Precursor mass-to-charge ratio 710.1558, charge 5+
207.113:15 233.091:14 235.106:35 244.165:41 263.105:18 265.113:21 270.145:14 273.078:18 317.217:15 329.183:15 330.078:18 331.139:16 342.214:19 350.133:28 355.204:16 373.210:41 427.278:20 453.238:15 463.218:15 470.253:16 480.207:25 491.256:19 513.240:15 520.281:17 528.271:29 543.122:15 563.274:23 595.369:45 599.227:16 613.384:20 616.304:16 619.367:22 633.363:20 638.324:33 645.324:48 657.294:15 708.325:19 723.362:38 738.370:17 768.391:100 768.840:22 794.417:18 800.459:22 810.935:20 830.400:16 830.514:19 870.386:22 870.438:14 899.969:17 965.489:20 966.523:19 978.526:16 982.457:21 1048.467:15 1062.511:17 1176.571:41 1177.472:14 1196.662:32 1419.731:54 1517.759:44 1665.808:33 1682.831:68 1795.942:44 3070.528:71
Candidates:
1) RPWFAGDKVTYVDFLAYDILDQYHIFEPK (prob. 90%)
PTMs: none | Elemental formula: C171H240N38O45 | Precursor error: -6.6 ppm | Matched intensity: 35%
Ion assignments:
207.113 15 ?
233.091 14 ?
235.106 35 ?
244.165 41 y2
263.105 18 ?
265.113 21 ?
270.145 14 ?
273.078 18 ?
317.217 15 ?
329.183 15 ?
330.078 18 ?
331.139 16 ?
342.214 19 ?
350.133 28 internal AYD
355.204 16 y3-18
373.210 41 y3
427.278 20 ?
453.238 15 ?
463.218 15 internal LAYD
470.253 16 ?
480.207 25 ?
491.256 19 ?
513.240 15 ?
520.281 17 y4
528.271 29 ?
543.122 15 ?
563.274 23 ?
595.369 45 ?
599.227 16 ?
613.384 20 ?
616.304 16 ?
619.367 22 ?
633.363 20 y5
638.324 33 ?
645.324 48 y10(2+)
657.294 15 ?
708.325 19 ?
723.362 38 ?
738.370 17 ?
768.391 100 b13(2+)
768.840 22 ?
794.417 18 ?
800.459 22 ?
810.935 20 ?
830.400 16 b7
830.514 19 ?
870.386 22 ?
870.438 14 ?
899.969 17 ?
965.489 20 ?
966.523 19 ?
978.526 16 ?
982.457 21 ?
1048.467 15 ?
1062.511 17 ?
1176.571 41 y9
1177.472 14 ?
1196.662 32 ?
1419.731 54 ?
1517.759 44 y12
1665.808 33 b14-17
1682.831 68 b14
1795.942 44 b15
3070.528 71 ?

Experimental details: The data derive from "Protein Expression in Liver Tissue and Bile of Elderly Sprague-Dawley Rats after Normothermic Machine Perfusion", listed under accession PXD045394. The sample is from Rattus norvegicus. Sample details: strain: Sprague-Dawley; material: liver tissue. The protease used was trypsin. Instrument of acquisition: impact II.